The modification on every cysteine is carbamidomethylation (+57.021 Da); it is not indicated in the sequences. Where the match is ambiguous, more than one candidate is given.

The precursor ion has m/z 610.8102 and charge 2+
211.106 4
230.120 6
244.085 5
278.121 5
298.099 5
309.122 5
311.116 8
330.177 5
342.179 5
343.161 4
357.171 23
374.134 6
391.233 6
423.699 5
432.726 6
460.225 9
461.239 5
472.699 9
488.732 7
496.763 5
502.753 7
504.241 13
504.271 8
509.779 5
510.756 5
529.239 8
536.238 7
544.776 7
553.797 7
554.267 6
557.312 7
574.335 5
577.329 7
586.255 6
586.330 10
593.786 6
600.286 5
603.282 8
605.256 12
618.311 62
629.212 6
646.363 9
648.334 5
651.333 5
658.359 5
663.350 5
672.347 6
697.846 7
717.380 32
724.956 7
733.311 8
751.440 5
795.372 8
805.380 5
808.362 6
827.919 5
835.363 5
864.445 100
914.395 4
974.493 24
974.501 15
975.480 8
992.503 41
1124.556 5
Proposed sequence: DLQFVNEDLK (0.99)
PTMs: none
Calculated monoisotopic mass: 1219.6085 Da
Explained intensity: 51%
Bond coverage: 5 of 9
Protein's organism: Flavobacterium johnsoniae
Neutral mass: 1219.606 Da
Stretches of unproven order: D1-L2, E7-K10
Identified fragments:
211.106 4 b2-H2O
230.120 6 unknown
244.085 5 unknown
278.121 5 unknown
298.099 5 unknown
309.122 5 unknown
311.116 8 unknown
330.177 5 unknown
342.179 5 unknown
343.161 4 internal VNE
357.171 23 b3
374.134 6 unknown
391.233 6 unknown
423.699 5 unknown
432.726 6 y7²⁺
460.225 9 unknown
461.239 5 unknown
472.699 9 unknown
488.732 7 unknown
496.763 5 y8²⁺
502.753 7 unknown
504.241 13 b4
504.271 8 y4
509.779 5 unknown
510.756 5 unknown
529.239 8 unknown
536.238 7 unknown
544.776 7 y9-NH3²⁺
553.797 7 unknown
554.267 6 unknown
557.312 7 unknown
574.335 5 unknown
577.329 7 unknown
586.255 6 unknown
586.330 10 unknown
593.786 6 unknown
600.286 5 unknown
603.282 8 unknown
605.256 12 unknown
618.311 62 y5
629.212 6 unknown
646.363 9 unknown
648.334 5 unknown
651.333 5 unknown
658.359 5 unknown
663.350 5 unknown
672.347 6 unknown
697.846 7 unknown
717.380 32 y6
724.956 7 unknown
733.311 8 unknown
751.440 5 unknown
795.372 8 unknown
805.380 5 unknown
808.362 6 unknown
827.919 5 unknown
835.363 5 unknown
864.445 100 y7
914.395 4 unknown
974.493 24 y8-H2O
974.501 15 unknown
975.480 8 y8-NH3
992.503 41 y8
1124.556 5 unknown

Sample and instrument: The specimen is from Flavobacterium johnsoniae. The study asks what the TamA-like lipoprotein TamL does in the Bacteroidota Flavobacterium johnsoniae, using an IPTG-controlled TamL depletion strain. Cells were grown with IPTG (TamL expressed) or without it (TamL depleted), and outer membrane fractions and outer membrane vesicles were compared by label-free proteomics, with lipidomics and pull-downs as further analyses. The sample: medium: CYE medium. The digest was prepared with trypsin. Recorded on timsTOF Pro.